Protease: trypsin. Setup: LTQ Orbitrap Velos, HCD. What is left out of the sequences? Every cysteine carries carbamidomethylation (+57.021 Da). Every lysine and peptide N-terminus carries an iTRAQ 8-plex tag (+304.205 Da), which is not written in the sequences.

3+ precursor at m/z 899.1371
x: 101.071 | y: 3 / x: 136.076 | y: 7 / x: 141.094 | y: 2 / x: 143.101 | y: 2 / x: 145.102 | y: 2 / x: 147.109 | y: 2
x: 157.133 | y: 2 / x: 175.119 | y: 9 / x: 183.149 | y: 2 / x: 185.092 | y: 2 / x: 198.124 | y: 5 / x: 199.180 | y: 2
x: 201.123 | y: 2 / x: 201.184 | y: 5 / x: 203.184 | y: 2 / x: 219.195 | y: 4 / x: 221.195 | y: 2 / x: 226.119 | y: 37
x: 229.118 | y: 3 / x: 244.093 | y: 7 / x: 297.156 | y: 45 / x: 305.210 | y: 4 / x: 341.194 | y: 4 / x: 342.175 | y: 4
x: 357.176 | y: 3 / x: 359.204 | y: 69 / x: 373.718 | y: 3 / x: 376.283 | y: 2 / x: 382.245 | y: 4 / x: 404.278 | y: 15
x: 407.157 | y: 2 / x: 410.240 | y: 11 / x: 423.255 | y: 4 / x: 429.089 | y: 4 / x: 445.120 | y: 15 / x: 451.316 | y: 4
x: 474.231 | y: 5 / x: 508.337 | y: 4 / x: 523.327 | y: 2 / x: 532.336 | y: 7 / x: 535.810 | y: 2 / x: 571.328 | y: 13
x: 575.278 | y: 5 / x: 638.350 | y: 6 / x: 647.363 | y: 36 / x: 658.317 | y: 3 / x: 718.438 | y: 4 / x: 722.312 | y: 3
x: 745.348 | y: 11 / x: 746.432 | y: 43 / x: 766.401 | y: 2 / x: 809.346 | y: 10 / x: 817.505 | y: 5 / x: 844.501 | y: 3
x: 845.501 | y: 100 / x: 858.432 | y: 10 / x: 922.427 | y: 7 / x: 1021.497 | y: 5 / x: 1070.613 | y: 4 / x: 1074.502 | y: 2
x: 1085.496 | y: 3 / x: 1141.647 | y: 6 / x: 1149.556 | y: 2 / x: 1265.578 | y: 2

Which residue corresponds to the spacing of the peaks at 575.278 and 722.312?
The match is methionine (M) with oxidation: gap 147.034, residue mass 147.035.

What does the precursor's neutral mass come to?
2694.389 Da = 3 × (m/z − 1.00728).

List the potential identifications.
VQDVVPQALLDQYLSM[Oxidation]TDPSR, probability 0.99

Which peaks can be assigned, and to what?
101.07: immonium Q, 136.08: immonium Y, 175.12: y1, 185.09: PS internal, 198.12: PQ-28 internal, 201.12: LS internal, 226.12: PQ internal, 229.12: LD internal, 244.09: QD internal, 297.16: PQA internal, 305.21: whole tag, 341.19: y3-18, 342.18: y3-17, 357.18: LDQ internal, 359.20: y3, 376.28: a1, 404.28: b1, 407.16: DQY internal, 410.24: PQAL internal, 474.23: y4, 523.33: PQALL internal, 532.34: b2, 575.28: y5, 638.35: PQALLD internal, 647.36: b3, 658.32: y6-64, 718.44: a4, 722.31: y6, 745.35: y7-64, 746.43: b4, 809.35: y7, 817.51: a5, 845.50: b5, 858.43: y8-64, 922.43: y8, 1021.50: y9-64, 1070.61: b7, 1085.50: y9, 1141.65: b8, 1149.56: y10-64

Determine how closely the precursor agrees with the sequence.
Since the calculated m/z is 899.1353, the error works out to +2.0 ppm.

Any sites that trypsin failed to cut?
None.